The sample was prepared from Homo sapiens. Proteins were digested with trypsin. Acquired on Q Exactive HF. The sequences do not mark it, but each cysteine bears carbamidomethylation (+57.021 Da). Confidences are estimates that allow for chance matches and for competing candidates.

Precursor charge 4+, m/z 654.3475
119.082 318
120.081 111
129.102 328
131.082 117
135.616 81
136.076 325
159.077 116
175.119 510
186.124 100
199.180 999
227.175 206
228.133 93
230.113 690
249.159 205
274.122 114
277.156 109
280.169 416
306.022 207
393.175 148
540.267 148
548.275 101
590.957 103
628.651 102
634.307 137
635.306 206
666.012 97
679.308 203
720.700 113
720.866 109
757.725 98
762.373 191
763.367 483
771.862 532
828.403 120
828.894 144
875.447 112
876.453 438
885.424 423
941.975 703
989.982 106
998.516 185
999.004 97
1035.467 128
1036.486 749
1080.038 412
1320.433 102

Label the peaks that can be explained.
- 175.119: y1
- 280.169: y4²⁺
- 540.267: y8²⁺
- 679.308: y10²⁺
- 771.862: y12²⁺
- 828.403: y13²⁺
- 885.424: y14²⁺
- 941.975: y15²⁺
- 998.516: y16²⁺
- 666.012: y16³⁺
- 1080.038: y17²⁺
- 227.175: b2
- 763.367: y12-NH3²⁺
- 199.180: a2
- 186.124: internal GK
- 228.133: internal LN
- 230.113: internal TQ
- 249.159: internal YI-CO
- 277.156: internal YI
- 393.175: internal TQY
- 136.076: immonium Y

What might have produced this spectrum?
LLTQYILNLGKYDQNYDIRDR
ID confidence: confident
Close rivals: none close